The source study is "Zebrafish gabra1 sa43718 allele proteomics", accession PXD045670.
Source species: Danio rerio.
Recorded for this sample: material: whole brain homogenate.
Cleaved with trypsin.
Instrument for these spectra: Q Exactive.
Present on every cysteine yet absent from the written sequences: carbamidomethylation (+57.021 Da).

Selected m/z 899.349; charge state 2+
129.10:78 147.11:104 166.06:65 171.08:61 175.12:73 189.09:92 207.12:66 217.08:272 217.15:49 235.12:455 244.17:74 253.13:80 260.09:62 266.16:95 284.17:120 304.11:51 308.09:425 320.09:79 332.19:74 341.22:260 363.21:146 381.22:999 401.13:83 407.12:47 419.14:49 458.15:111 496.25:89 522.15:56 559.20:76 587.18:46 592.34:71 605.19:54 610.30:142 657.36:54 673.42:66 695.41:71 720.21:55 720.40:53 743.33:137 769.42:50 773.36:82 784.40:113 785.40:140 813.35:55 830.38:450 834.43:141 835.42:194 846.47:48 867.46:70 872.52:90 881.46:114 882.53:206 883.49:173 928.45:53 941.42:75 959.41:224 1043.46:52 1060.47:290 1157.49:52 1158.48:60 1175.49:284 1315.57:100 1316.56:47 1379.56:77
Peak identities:
147.11 → y1
284.17 → y2
381.22 → y3
496.25 → y4
610.30 → y5
773.36 → y6
830.38 → y7
959.41 → y8
1060.47 → y9
1175.49 → y10
1379.56 → y12
217.08 → b2
304.11 → b3
419.14 → b4
129.10 → y1-18
266.16 → y2-18
363.21 → y3-18
813.35 → y7-17
941.42 → y8-18
1157.49 → y10-18
401.13 → b4-18
458.15 → b5-18
559.20 → b6-64
605.19 → b6-18
720.21 → b7-18
189.09 → a2
207.12 → int(PH-28)
235.12 → int(PH)
260.09 → int(SDG)
320.09 → int(DGM(ox))
407.12 → int(SDGM(ox))
1158.48 → y10-18 isotope
Peptide candidates:
* TDSDGM(ox)DTEGYNDPHK (confidence 0.99)
Calculated monoisotopic mass: 1796.6795 Da | Share of listed intensity explained: 60% | Backbone bonds with an ion: 13 of 15 | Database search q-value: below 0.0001 | Protein match: Heterogeneous nuclear ribonucleoprotein L (hnrnpl, Q7ZW09)